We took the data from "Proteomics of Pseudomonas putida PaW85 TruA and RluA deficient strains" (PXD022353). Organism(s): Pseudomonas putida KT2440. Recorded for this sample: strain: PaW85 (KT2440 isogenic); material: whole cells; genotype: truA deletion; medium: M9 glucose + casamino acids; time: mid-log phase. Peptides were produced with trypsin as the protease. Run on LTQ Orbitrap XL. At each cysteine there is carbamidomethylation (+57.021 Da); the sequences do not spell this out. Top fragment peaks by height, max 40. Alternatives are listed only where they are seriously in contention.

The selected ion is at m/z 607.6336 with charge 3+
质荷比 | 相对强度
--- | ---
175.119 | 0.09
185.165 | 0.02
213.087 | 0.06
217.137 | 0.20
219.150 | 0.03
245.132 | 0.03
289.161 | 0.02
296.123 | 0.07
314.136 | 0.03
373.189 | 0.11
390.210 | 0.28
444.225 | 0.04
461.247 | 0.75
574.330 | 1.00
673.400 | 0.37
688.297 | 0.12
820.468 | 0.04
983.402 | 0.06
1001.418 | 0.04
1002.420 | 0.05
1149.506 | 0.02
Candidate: MLQADEPDTFVLATNR
Certainty: very strong, 99%
Close rivals: nothing close
Modifications: none | Molecular formula: C78H125N21O27S | Theoretical neutral mass: 1819.8774 Da | Intensity explained: 97% | Bonds covered: 11 of 15 | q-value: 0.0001 | Protein: GDP-mannose 4,6-dehydratase (gmd, Q88LX8) | Species: Pseudomonas putida | Neutral mass: 1819.879 Da
Peak labels: y5+ at 574.330, y4+ at 461.247, y6+ at 673.400, y3+ at 390.210, a2+ at 217.137, b6+ at 688.297, b3+ at 373.189, y1+ at 175.119, int(PDT-H2O) at 296.123, int(PD) at 213.087, b9-H2O+ at 983.402, y7+ at 820.468, b9+ at 1001.418, b4+ at 444.225, b2+ at 245.132, int(PDT) at 314.136, y2+ at 289.161